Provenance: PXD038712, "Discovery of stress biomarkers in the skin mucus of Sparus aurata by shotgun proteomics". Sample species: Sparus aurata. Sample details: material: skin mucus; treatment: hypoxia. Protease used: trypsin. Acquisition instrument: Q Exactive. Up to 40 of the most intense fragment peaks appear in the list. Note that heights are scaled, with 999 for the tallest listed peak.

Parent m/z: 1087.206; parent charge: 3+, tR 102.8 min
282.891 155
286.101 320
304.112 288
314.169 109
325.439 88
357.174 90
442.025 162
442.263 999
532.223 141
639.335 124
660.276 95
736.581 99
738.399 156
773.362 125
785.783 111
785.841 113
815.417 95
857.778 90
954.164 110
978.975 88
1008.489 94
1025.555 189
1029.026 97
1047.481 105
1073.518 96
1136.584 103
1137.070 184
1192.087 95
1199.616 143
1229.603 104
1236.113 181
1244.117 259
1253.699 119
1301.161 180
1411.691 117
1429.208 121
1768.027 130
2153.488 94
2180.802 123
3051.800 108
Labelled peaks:
442.26	y4
1025.56	y10
1199.62	y12
1244.12	y23++
1429.21	y26++
304.11	b3
532.22	b5
660.28	b6
773.36	b7
1192.09	y22-NH3++
286.10	b3-H2O
357.17	internal-VEQ
Best hit: SSEVEQLSQSEDHLHLLQSSPSLNTAPPTK
Conf.: 90%
Monoisotopic mass: 3258.6004 Da; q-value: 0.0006; Measured neutral mass: 3258.596 Da; Residues the ladder does not order: S1-E3, S8-Q18, P21-A26, P27-K30